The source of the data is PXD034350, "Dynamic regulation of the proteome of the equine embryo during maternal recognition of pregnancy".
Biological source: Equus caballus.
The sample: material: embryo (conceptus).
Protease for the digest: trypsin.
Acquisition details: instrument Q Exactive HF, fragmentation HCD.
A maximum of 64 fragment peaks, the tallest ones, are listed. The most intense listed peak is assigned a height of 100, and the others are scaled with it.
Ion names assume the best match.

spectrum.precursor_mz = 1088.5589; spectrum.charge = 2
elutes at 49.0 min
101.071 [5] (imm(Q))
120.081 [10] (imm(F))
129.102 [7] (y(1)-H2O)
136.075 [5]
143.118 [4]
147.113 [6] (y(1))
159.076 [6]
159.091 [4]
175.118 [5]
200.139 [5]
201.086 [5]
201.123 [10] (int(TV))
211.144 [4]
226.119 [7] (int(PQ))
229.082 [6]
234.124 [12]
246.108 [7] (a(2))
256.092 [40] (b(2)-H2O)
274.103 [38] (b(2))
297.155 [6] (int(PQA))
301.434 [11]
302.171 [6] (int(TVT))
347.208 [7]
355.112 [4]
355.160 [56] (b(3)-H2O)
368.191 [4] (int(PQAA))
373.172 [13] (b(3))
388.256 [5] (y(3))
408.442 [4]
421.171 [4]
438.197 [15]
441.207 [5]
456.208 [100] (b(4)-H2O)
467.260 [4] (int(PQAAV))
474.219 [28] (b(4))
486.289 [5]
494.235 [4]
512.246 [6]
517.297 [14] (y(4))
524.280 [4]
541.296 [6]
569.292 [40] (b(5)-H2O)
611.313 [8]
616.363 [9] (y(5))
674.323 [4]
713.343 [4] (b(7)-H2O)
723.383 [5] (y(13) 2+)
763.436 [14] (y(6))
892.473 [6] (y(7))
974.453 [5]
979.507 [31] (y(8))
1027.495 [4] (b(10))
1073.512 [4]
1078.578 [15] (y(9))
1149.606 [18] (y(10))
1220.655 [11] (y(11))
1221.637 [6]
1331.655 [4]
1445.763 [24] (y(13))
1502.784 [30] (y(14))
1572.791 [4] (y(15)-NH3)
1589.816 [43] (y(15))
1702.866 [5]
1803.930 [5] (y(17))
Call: (cam)-DTVTISGPQAAVSEFVEQLK
Reliability: toss-up
Not ruled out: D(cam)TVTISGPQAAVSEFVEQLK - long shot
These differ only in where the modification sits.